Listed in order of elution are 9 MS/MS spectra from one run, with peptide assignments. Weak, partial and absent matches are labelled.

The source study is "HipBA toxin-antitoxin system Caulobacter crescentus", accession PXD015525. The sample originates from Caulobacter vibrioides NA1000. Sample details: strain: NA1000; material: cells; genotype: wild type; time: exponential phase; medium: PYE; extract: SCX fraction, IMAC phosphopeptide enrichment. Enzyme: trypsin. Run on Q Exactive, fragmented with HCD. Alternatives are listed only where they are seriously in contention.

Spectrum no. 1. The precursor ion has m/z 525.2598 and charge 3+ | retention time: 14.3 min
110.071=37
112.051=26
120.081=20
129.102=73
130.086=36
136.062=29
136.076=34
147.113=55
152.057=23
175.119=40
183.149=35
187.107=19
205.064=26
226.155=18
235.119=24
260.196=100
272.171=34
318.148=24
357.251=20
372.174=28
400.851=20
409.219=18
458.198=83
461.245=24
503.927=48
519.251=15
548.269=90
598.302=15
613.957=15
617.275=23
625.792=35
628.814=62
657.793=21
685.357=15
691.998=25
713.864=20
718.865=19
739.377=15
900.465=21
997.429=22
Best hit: M(ox)GLSVTRHDGEDLK - 0.90
Modifications: oxidation on M1
Precursor error: +0.6 ppm
Matched intensity: 41%
Source protein: Protein-L-isoaspartate O-methyltransferase (CCNA_01378, A0A0H3C774)
Peak assignments: 110.071 = immonium H, 129.102 = y1-H2O, 130.086 = y1-NH3, 147.113 = y1, 205.064 = b2, 260.196 = y2, 318.148 = b3, 503.927 = precursor-CH4SO^3, 519.251 = precursor-H2O^3, 628.814 = y11^2, 657.793 = b12^2, 685.357 = y12^2, 713.864 = y13^2

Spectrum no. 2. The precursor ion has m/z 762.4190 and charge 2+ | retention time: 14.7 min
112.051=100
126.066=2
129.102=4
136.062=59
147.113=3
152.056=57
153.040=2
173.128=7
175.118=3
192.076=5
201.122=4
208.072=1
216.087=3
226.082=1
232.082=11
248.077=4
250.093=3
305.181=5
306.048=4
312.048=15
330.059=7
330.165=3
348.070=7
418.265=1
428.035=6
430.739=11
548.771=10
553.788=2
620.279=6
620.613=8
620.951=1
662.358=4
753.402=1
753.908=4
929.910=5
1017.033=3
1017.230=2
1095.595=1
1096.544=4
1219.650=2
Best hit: TVEVNGNRVHLTGK - 0.90
Modifications: none
Precursor error: +1.2 ppm
Matched intensity: 11%
Source protein: Cell cycle transcriptional regulator CtrA (ctrA, B8H358)
Peak assignments: 129.102 = y1-H2O, 147.113 = y1, 173.128 = a2, 201.122 = b2, 305.181 = y3, 330.165 = b3, 418.265 = y4, 553.788 = b10^2, 662.358 = y12^2, 753.908 = precursor-NH3^2, 1095.595 = y10, 1219.650 = b11

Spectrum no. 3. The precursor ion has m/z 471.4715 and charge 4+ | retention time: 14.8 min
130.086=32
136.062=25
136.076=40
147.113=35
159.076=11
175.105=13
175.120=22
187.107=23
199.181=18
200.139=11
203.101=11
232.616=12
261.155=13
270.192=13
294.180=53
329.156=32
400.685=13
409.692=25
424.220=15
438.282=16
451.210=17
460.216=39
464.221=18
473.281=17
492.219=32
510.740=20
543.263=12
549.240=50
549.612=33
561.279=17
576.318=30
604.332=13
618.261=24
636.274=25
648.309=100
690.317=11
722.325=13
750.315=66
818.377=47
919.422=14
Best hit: RDGYGSNLTTGAEHYNK - 0.99
Modifications: none
Precursor error: -1.9 ppm
Matched intensity: 60%
Source protein: TonB-dependent receptor (CCNA_00338, A0A0H3C5N1)
Peak assignments: 130.086 = y1-NH3, 136.076 = immonium Y, 147.113 = y1, 159.076 = int(TG), 203.101 = int(TT), 261.155 = y2, 329.156 = b3, 400.685 = y7-H2O^2, 409.692 = y7^2, 424.220 = y3, 451.210 = y8-H2O^2, 460.216 = y8^2, 464.221 = a4, 492.219 = b4, 510.740 = y9^2, 543.263 = y4-H2O, 549.240 = b5, 561.279 = y4, 618.261 = b6-H2O, 636.274 = b6, 690.317 = y5, 750.315 = b7, 818.377 = y7, 919.422 = y8

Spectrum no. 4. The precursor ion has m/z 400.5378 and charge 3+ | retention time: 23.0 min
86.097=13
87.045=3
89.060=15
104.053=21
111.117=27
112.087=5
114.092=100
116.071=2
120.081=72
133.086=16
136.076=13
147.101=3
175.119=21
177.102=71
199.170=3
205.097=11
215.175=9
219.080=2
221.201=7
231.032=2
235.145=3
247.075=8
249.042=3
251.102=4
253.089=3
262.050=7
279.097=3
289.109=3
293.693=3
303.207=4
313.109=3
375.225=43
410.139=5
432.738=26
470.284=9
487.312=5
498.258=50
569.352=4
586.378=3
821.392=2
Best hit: GFMDYVGVRR - 0.99
Modifications: none
Precursor error: -0.1 ppm
Matched intensity: 63%
Source protein: NAD-specific glutamate dehydrogenase GdhZ (gdhZ, A0A0H3C571)
Peak assignments: 104.053 = immonium M, 112.087 = immonium R-NH3, 120.081 = immonium F, 136.076 = immonium Y, 175.119 = y1, 177.102 = a2, 205.097 = b2, 219.080 = int(MD-CO), 247.075 = int(MD), 251.102 = int(DY-CO), 279.097 = int(DY), 293.693 = y5^2, 375.225 = y6^2, 410.139 = int(MDY), 432.738 = y7^2, 470.284 = y4-NH3, 487.312 = y4, 498.258 = y8^2, 569.352 = y5-NH3, 586.378 = y5

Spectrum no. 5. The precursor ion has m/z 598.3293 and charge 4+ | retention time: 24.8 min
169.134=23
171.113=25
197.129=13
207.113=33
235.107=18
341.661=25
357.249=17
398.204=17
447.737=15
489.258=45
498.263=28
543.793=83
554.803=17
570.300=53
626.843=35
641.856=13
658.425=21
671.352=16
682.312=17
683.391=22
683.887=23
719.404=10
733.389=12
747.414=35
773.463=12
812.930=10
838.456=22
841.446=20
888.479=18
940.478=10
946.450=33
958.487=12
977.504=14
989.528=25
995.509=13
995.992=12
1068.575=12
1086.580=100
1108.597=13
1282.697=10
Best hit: PSTSTAHLVTLPVPTDDLRIEK - 0.90
Modifications: none
Precursor error: +1.2 ppm
Matched intensity: 55%
Source protein: Phospho-2-dehydro-3-deoxyheptonate aldolase (CCNA_01463, A0A0H3C6M7)
Peak assignments: 169.134 = int(PV-CO), 197.129 = int(PV), 341.661 = b7^2, 398.204 = b8^2, 447.737 = b9^2, 489.258 = b10-H2O^2, 498.263 = b10^2, 543.793 = y9^2, 554.803 = b11^2, 641.856 = y11^2, 658.425 = y5, 682.312 = b7, 888.479 = y7, 977.504 = b10-H2O, 989.528 = y8, 995.509 = b10, 1068.575 = y9-H2O, 1086.580 = y9, 1108.597 = b11, 1282.697 = y11

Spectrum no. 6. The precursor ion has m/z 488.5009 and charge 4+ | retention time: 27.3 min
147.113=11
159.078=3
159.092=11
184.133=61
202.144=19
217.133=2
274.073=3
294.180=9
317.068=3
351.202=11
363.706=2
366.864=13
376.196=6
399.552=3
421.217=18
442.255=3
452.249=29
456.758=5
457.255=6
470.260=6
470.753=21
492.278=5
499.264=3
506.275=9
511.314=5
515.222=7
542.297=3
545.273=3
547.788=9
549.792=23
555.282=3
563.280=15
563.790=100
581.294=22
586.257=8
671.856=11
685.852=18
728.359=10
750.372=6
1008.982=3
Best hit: DARGDAVRVWPFETGFK - 0.99
Modifications: none
Precursor error: -0.2 ppm
Matched intensity: 61%
Source protein: Molybdopterin-guanine dinucleotide biosynthesis protein A (CCNA_02098, A0A0H3C9I1)
Peak assignments: 147.113 = y1, 159.078 = a2, 159.092 = immonium W, 294.180 = y2, 351.202 = y3, 376.196 = b10^3, 421.217 = b8^2, 442.255 = int(RVW), 452.249 = y4, 470.753 = b9^2, 515.222 = b5, 555.282 = b10-NH3^2, 563.280 = y5-H2O, 563.790 = b10^2, 581.294 = y5, 586.257 = b6, 685.852 = b12^2, 728.359 = y6, 750.372 = b13^2

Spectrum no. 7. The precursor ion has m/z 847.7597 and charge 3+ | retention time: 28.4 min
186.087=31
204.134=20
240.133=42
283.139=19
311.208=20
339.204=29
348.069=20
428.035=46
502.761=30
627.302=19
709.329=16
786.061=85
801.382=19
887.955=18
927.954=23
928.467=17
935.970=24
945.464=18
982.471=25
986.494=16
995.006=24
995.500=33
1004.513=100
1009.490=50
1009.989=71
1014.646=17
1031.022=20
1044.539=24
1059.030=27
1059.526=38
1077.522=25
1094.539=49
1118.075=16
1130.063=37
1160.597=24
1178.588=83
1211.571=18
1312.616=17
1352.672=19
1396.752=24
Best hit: NAPAAVYELEHWGVPFSRTPDGK - 0.90
Modifications: none
Precursor error: +4.9 ppm
Matched intensity: 62%
Source protein: Succinate dehydrogenase flavoprotein subunit (CCNA_03642, A0A0H3CCQ9)
Peak assignments: 186.087 = b2, 204.134 = y2, 240.133 = int(APA), 283.139 = b3, 339.204 = int(PAAV), 502.761 = y9^2, 786.061 = y21^3, 927.954 = y16^2, 986.494 = y9-H2O, 1004.513 = y9, 1009.490 = y17^2, 1009.989 = y17^2 isotope, 1059.030 = y18^2, 1059.526 = y18^2 isotope, 1094.539 = y19^2, 1130.063 = y20^2, 1160.597 = y11, 1178.588 = y21^2

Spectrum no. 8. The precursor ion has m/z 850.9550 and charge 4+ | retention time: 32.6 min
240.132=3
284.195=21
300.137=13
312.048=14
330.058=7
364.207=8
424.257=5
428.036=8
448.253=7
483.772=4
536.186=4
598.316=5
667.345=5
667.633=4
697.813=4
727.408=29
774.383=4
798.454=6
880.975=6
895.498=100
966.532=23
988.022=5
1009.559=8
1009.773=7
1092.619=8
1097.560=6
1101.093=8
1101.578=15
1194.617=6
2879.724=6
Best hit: AVLLSAGPEIEEFAIRLPDGQPMAPAPDVAVAR - 0.60
Peak assignments: 240.132 = int(APA), 284.195 = b3, 300.137 = int(PMA), 364.207 = y7^2, 448.253 = y9^2, 483.772 = y10^2, 727.408 = y7, 798.454 = y8, 895.498 = y9, 966.532 = y10, 1097.560 = y11, 1194.617 = y12

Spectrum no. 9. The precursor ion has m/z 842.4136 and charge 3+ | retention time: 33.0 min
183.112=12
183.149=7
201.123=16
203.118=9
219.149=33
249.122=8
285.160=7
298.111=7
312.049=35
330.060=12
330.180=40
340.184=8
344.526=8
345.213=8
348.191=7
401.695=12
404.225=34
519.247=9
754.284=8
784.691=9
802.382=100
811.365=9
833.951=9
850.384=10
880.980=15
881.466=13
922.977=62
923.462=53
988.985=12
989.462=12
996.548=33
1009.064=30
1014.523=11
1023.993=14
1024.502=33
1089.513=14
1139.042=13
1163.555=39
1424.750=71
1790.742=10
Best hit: VTFMSDPWHPELAVLPWDATGR - 0.90
Modifications: none
Precursor error: -0.8 ppm
Matched intensity: 53%
Source protein: TldD/PmbA family protein (CCNA_02915, A0A0H3CB00)
Peak assignments: 183.112 = b2-H2O, 201.123 = b2, 249.122 = int(TF), 330.180 = b3-H2O, 340.184 = int(PEL), 348.191 = b3, 401.695 = y7^2, 404.225 = y4, 519.247 = y5, 802.382 = y7, 922.977 = y16^2, 1014.523 = y9, 1023.993 = y18^2, 1024.502 = y18^2 isotope, 1089.513 = y19^2, 1424.750 = y13